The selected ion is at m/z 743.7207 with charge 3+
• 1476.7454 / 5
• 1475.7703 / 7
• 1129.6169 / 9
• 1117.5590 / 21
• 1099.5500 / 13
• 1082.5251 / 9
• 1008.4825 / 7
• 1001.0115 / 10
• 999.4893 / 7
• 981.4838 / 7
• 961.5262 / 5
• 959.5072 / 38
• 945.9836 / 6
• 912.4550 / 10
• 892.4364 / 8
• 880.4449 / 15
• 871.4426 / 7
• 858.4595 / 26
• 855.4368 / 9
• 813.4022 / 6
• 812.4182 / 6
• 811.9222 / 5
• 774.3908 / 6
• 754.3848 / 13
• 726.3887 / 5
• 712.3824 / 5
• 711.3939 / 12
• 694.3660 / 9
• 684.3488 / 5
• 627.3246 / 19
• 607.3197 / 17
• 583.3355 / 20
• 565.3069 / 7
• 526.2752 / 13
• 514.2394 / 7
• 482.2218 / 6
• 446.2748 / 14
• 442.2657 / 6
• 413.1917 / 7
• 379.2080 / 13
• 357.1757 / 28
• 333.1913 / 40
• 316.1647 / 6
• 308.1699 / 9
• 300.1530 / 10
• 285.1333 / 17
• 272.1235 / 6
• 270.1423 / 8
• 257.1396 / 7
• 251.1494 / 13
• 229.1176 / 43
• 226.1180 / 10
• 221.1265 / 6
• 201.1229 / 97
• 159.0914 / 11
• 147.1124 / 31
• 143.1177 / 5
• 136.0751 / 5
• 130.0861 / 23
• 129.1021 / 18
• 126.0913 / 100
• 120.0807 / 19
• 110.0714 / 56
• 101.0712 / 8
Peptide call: DLAGIHFTGSTK[Acetyl]TFQHLWK
Est. probability: 99%
Molecular formula: C104H153N27O28
Error: +1.1 ppm
Organism: Streptomyces coelicolor
Neutral mass: 2228.140 Da
Order taken from the database: D1-L2
Fragment annotation:
mz,ion
101.0712,immonium Q
110.0714,immonium H
120.0807,immonium F
126.0913,immonium K(ac)-NH3
129.1021,y1-H2O
130.0861,y1-NH3
143.1177,immonium K(ac)
147.1124,y1
159.0914,immonium W
201.1229,a2
229.1176,b2
251.1494,internal IH
257.1396,internal HF-CO
285.1333,internal HF
300.1530,b3
308.1699,internal GIH
316.1647,y2-NH3
333.1913,y2
357.1757,b4
379.2080,internal QHL
413.1917,internal FQH
446.2748,y3
514.2394,internal TFQH
526.2752,internal FQHL
565.3069,y8²⁺
583.3355,y4
607.3197,b6
694.3660,y5-NH3
711.3939,y5
726.3887,a7
754.3848,b7
811.9222,y13²⁺
812.4182,y13²⁺ isotope
855.4368,b8
858.4595,y6
871.4426,y14-H2O²⁺
880.4449,y14²⁺
892.4364,b16²⁺
912.4550,b9
959.5072,y7
981.4838,b10-H2O
999.4893,b10
1001.0115,y17²⁺
1082.5251,b11-H2O
1129.6169,y8
1475.7703,y12

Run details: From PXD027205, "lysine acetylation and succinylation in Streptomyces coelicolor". Sample source (organism): Streptomyces coelicolor. The sample: strain: M145; material: mycelium cells; medium: TSB with 50 mM glucose; time: log phase, 2 days. enzyme=trypsin. The mass spectrometer used was Q Exactive HF-X, with HCD as the fragmentation method.